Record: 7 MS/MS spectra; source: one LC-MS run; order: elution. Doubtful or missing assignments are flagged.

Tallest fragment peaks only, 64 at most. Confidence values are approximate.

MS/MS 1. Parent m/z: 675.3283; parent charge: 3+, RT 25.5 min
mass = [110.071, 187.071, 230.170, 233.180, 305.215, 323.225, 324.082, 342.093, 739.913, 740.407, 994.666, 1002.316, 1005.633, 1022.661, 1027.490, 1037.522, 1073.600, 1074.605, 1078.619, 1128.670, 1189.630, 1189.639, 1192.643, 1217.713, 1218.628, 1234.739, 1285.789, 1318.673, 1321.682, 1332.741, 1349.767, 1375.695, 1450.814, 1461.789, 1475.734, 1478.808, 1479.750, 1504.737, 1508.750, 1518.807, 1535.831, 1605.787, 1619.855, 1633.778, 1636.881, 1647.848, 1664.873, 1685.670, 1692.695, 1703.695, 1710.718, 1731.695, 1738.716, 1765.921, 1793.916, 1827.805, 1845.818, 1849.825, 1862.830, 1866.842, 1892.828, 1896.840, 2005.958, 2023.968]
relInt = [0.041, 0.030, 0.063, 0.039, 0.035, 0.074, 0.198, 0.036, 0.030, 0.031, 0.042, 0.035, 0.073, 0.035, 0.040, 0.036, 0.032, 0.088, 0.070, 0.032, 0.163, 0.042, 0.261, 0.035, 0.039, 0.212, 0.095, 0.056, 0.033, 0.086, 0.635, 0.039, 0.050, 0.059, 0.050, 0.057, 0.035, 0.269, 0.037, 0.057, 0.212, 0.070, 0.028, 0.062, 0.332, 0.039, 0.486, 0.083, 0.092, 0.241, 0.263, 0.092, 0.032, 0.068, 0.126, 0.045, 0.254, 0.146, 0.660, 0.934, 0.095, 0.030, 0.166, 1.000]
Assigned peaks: tag ion 305.215; y3-H2O 342.093; b7(2+) 739.913; a3 994.666; y9 1002.316; b3-NH3 1005.633; b3 1022.661; b5-NH3 1217.713; b5 1234.739; b6-NH3 1332.741; b6 1349.767; a7 1450.814; b7-NH3 1461.789; b7 1478.808; b8-NH3 1518.807; b8 1535.831; a9 1636.881; b9-NH3 1647.848; b9 1664.873; a10 1765.921; b10 1793.916; precursor 2023.968
What it could be:
1. [+304.2071]-K[+304.2071]REPDDEGEED[-18.0106]D (confidence 0.35)
2. [+304.2071]-K[+304.2071]REPDDEGEEDD[-18.0106] (confidence 0.35)
3. [+304.2071]-K[+304.2071]REPDDEGEE[-18.0106]DD (confidence 0.20)
Localization is not certain.
Organism: Rattus norvegicus; Neutral mass: 2022.963 Da

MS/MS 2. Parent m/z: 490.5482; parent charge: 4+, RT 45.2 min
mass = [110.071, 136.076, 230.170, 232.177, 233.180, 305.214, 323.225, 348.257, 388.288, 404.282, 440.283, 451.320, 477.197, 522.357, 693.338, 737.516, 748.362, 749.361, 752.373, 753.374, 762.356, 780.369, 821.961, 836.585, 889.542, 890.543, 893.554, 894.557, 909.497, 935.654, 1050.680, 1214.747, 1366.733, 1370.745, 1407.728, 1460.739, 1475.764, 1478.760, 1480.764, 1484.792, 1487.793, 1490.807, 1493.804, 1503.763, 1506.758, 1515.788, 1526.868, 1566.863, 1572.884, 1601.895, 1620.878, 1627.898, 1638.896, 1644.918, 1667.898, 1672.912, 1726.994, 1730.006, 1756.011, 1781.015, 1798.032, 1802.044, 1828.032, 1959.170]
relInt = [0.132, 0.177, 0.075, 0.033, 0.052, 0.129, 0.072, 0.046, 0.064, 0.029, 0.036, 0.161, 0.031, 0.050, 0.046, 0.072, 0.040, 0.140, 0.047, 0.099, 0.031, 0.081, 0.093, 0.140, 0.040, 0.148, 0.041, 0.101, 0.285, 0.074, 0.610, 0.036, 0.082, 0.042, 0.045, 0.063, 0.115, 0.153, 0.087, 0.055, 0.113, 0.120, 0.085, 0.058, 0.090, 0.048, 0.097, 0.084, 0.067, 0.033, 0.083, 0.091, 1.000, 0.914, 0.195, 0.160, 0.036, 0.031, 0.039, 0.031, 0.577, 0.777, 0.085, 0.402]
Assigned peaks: nothing assigned
What it could be: no confident match
Neutral mass: 1958.164 Da

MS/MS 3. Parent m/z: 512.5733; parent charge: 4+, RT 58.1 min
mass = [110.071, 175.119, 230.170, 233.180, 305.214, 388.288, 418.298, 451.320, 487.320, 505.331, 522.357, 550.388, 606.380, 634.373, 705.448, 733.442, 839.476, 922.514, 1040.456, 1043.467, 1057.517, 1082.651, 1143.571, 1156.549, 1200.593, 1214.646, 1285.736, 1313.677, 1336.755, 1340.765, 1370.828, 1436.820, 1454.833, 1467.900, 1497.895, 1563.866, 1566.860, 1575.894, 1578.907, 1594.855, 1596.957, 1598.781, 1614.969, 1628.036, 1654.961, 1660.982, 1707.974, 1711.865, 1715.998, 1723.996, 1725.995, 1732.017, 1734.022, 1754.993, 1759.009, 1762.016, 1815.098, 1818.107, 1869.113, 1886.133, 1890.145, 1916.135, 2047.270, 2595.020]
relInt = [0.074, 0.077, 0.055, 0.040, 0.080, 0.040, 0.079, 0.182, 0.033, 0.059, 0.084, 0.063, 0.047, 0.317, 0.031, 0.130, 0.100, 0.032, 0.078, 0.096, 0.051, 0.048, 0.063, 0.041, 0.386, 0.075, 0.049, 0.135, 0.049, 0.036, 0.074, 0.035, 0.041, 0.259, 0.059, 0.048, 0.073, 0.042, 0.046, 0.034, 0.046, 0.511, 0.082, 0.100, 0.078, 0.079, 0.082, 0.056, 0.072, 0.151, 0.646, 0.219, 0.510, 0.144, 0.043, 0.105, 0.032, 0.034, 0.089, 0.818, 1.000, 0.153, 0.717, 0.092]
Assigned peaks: nothing assigned
What it could be: none found
Neutral mass: 2046.264 Da

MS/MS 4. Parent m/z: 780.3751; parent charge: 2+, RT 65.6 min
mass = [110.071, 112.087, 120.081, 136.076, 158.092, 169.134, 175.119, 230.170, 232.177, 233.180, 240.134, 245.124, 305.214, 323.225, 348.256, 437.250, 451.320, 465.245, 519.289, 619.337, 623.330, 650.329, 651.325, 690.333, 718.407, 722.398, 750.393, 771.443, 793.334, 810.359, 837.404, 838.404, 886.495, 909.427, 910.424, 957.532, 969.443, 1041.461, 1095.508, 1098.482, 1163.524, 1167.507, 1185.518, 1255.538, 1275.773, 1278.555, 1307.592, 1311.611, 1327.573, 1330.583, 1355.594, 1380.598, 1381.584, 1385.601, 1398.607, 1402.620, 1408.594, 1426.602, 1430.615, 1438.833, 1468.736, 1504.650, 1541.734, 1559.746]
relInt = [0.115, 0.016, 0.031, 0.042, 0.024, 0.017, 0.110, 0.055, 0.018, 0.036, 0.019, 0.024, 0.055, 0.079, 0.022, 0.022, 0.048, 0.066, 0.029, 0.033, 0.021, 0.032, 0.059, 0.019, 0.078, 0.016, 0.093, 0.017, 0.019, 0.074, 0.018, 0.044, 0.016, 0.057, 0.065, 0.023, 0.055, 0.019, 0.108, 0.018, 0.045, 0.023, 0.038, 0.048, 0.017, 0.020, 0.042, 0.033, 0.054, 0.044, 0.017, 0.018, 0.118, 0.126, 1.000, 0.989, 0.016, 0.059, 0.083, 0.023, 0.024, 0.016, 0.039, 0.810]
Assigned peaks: imm. R-NH3 112.087; y1-NH3 158.092; y1 175.119; y2-NH3 245.124; tag ion 305.214; a1 437.250; b1 465.245; y5 519.289; a2 623.330; y6 650.329; b2 651.325; a3 722.398; b3 750.393; y7-NH3 793.334; y7 810.359; y8 909.427; b4 910.424; b5 1041.461; y9 1095.508; b6 1098.482; b7-H2O 1167.507; b7 1185.518; precursor 1559.746
What it could be:
1. [+304.2071]-C[+57.0215]WVC[+57.0215]MGSLSR (confidence 0.99)
Modifications: a TMTpro tag on the N-terminus, carbamidomethylation on C1 and carbamidomethylation on C4; Chemical formula: C59[13C]7H107N17[15N]2O18S3; Neutral mass: 1558.736 Da

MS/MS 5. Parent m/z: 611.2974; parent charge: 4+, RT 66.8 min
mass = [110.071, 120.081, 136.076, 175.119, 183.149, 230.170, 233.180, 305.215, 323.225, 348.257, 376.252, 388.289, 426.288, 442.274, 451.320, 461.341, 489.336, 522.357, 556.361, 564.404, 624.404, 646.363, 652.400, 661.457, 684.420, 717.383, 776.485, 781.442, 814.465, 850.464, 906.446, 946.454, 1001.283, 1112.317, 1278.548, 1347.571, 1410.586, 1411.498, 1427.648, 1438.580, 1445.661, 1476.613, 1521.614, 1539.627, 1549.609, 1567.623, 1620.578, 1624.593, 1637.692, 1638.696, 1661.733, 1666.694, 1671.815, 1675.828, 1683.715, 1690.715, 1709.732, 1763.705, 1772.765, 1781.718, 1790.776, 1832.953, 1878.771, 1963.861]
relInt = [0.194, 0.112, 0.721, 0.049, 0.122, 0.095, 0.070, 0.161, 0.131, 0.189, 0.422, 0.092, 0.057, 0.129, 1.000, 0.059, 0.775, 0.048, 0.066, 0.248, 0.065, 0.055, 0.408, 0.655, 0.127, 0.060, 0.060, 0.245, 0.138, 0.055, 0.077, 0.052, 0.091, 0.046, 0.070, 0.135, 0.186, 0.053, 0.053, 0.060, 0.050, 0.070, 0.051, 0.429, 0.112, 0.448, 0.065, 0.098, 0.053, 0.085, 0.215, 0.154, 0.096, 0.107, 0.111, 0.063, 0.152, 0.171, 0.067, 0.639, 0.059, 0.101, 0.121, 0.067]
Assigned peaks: imm. Y 136.076; tag ion 305.215; a1 348.257; b1 376.252; y1 451.320; a2 461.341; b2 489.336; y2 564.404; a3 624.404; b3 652.400; y3 661.457; y4 776.485; b4 781.442; b5-H2O 850.464; b8 1278.548; a9 1410.586; y9-H2O 1427.648; b9 1438.580; y9 1445.661; a10 1539.627; b10-H2O 1549.609; b10 1567.623; a11 1638.696; y11 1661.733; b11 1666.694; b12-H2O 1763.705; y12-H2O 1772.765; b12 1781.718; y12 1790.776; b13 1878.771
What it could be:
1. [+304.2071]-ALYESEENC[+57.0215]EVDPIK[+304.2071] with a calcium ion in place of two protons (+37.947 Da); the site is not settled (confidence 0.90)
Organism: Rattus norvegicus; Neutral mass: 2441.160 Da

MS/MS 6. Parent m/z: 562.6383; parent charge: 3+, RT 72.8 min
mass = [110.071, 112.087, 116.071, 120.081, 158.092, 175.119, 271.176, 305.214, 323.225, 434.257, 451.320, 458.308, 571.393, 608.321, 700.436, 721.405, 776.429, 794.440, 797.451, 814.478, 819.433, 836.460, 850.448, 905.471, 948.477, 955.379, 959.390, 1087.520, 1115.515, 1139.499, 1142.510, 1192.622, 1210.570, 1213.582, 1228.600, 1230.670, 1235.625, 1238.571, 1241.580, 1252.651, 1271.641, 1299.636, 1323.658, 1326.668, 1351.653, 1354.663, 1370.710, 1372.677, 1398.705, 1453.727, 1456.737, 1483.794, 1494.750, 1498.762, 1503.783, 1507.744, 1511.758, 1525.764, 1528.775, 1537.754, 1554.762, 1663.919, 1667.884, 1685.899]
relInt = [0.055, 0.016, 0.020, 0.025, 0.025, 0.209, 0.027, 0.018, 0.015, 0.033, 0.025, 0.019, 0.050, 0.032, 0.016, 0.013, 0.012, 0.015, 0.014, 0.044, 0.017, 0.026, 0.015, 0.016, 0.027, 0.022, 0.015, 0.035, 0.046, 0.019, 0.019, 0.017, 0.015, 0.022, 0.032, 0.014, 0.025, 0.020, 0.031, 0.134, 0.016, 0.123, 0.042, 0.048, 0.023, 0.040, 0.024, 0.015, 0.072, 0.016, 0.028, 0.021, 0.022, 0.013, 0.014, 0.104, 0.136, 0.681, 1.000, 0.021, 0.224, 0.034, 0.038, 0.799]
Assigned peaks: imm. R-NH3 112.087; y1-NH3 158.092; y1 175.119; y2-NH3 271.176; tag ion 305.214; b1 434.257; y4 458.308; y5 571.393; b3 608.321; y6 700.436; b4 721.405; y7-NH3 797.451; y7 814.478; y8-NH3 948.477; a7 1087.520; b7 1115.515; b8 1228.600; y11-NH3 1235.625; y11 1252.651; a9 1271.641; b9 1299.636; a10 1370.710; b10 1398.705; b11-NH3 1494.750; precursor 1685.899
What it could be:
1. [+304.2071]-ESSIENEIAVLR, carrying a sodium ion in place of a proton (+21.982 Da) at an undetermined site (confidence 0.90)
Organism: Rattus norvegicus; Neutral mass: 1684.893 Da

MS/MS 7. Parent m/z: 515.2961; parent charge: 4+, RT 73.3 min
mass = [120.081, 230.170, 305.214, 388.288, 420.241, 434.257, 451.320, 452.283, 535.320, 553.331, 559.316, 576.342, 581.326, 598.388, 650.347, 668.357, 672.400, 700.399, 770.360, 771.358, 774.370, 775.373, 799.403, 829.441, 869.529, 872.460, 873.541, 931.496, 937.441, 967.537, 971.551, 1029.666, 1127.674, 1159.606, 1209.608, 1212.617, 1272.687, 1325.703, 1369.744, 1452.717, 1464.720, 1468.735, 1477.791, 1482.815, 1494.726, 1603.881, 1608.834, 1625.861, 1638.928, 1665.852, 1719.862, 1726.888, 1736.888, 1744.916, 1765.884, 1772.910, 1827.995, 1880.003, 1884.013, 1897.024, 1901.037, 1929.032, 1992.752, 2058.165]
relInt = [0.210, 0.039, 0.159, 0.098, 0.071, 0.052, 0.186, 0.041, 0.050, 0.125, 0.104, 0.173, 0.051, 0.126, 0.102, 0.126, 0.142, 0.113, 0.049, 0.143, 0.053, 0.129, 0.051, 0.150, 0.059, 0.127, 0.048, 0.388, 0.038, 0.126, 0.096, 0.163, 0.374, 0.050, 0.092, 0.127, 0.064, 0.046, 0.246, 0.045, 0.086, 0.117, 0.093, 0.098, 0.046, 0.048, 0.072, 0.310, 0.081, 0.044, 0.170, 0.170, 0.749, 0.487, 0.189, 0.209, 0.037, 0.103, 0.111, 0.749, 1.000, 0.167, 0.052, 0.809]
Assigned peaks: nothing assigned
What it could be: no peptide assigned
Neutral mass: 2057.155 Da

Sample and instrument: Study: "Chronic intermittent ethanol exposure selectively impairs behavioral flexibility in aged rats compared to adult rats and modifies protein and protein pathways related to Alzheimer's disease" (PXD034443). Sample source (organism): Rattus norvegicus. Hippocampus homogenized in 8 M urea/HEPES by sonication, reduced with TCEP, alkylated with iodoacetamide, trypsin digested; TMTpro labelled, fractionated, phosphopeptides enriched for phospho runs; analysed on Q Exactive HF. Sample conditions: material: hippocampus; time: aged (70 weeks old at start); tmt mix: ethanol gavage and water gavage rats; fraction: 14. Digestion enzyme: trypsin. MS/MS acquired on Q Exactive HF.